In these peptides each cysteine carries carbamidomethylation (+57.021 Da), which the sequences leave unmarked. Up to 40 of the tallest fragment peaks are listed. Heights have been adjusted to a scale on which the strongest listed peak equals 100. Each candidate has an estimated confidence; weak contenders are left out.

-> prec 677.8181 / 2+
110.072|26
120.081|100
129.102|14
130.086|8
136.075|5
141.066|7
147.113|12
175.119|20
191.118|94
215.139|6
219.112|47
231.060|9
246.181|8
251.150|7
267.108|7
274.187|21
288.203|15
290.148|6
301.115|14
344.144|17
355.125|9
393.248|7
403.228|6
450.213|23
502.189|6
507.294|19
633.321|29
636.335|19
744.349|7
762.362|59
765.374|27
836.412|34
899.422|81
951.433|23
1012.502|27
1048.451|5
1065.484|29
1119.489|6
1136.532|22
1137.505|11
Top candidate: AFANDAEENFVK - very strong, 99%
PTMs: none
Chemical formula: C60H87N15O21
Monoisotopic mass: 1353.6201 Da
Error: +1.1 ppm
Matched intensity: 56%
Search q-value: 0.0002
Protein: Indole-3-acetaldehyde oxidase (LOC724933, A0A7M7IGD2)
Residues: 165-176
Precursor neutral mass: 1353.622 Da
Residues the ladder does not order: A1-F2
Fragment assignments:
110.072|26 (?)
120.081|100 (F immonium)
129.102|14 (y1-18)
130.086|8 (y1-17)
136.075|5 (?)
141.066|7 (?)
147.113|12 (y1)
175.119|20 (?)
191.118|94 (a2)
215.139|6 (?)
219.112|47 (b2)
231.060|9 (?)
246.181|8 (y2)
251.150|7 (?)
267.108|7 (?)
274.187|21 (?)
288.203|15 (?)
290.148|6 (b3)
301.115|14 (AND internal)
344.144|17 (?)
355.125|9 (?)
393.248|7 (y3)
403.228|6 (?)
450.213|23 (?)
502.189|6 (b5-17)
507.294|19 (y4)
633.321|29 (?)
636.335|19 (y5)
744.349|7 (?)
762.362|59 (?)
765.374|27 (y6)
836.412|34 (y7)
899.422|81 (?)
951.433|23 (y8)
1012.502|27 (?)
1048.451|5 (y9-17)
1065.484|29 (y9)
1119.489|6 (y10-17)
1136.532|22 (y10)
1137.505|11 (?)

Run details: Species: Apis mellifera. Digestion: trypsin. Data acquired on Q Exactive.